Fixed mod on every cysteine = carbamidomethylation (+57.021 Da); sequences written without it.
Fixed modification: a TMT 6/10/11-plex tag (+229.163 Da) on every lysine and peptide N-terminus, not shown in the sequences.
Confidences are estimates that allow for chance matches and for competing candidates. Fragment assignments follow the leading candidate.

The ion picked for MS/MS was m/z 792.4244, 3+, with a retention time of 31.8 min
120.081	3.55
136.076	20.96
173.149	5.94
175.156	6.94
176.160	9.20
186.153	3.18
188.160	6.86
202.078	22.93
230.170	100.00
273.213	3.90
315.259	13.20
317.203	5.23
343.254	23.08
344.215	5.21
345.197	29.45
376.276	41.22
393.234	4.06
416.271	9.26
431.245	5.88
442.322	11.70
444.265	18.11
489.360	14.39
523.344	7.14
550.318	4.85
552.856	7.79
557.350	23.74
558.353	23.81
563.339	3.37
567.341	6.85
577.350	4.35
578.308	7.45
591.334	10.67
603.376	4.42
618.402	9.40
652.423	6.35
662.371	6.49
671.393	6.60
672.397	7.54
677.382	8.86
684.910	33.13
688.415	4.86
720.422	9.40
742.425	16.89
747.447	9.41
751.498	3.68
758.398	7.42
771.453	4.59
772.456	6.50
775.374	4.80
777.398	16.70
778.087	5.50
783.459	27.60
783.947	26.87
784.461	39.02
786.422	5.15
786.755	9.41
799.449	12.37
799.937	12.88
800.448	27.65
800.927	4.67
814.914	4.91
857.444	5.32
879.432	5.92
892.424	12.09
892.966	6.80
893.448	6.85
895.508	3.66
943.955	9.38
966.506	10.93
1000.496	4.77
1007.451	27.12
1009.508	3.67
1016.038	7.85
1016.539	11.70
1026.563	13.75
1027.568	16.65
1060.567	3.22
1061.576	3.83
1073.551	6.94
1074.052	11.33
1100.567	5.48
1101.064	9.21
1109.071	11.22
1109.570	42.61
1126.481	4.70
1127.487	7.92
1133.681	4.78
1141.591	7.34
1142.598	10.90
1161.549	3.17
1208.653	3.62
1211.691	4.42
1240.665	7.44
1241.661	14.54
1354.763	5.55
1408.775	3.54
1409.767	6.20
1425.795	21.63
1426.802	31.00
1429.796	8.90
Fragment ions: {"230.17": "cleaved tag", "376.28": "y1", "684.91": "y7^2+", "345.20": "b1", "1007.45": "b7", "136.08": "immonium Y", "444.27": "b2", "742.43": "y8^2+", "777.40": "b5", "489.36": "y2", "799.94": "y9^2+", "892.42": "b6", "1016.54": "y13^2+ iso1", "966.51": "y12^2+", "591.33": "b3", "747.45": "y4", "786.76": "parent-17^3+", "618.40": "y3", "943.96": "b12^2+", "416.27": "a2", "1016.04": "y13^2+", "552.86": "y5^2+", "892.97": "y11^2+", "662.37": "b4", "879.43": "b11^2+", "857.44": "y10^2+", "317.20": "a1", "786.42": "parent-18^3+", "814.91": "b10^2+", "1000.50": "b13^2+", "603.38": "y6^2+", "120.08": "immonium F", "563.34": "a3"}
Plausible peptides:
* DVFADDDYTKEEIK | 99%
Mods: only the fixed ones; Formula: C98[13C]12H170N19[15N]3O35; Mass error: +0.0 ppm; Share of listed intensity explained: 41%; Bonds covered: 13 of 13; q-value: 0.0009; Peptide ends: one end was not made by the enzyme; Order not shown by the fragments: none

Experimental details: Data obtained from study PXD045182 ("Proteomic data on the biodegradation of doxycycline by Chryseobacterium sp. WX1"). Derived from Chryseobacterium sp. P567. Sample conditions: strain: WX1; material: cells; time: 24 h; medium: doxycycline degradation medium. Proteolysis was carried out with trypsin. Instrument: Orbitrap Exploris 480 (fragmentation by HCD).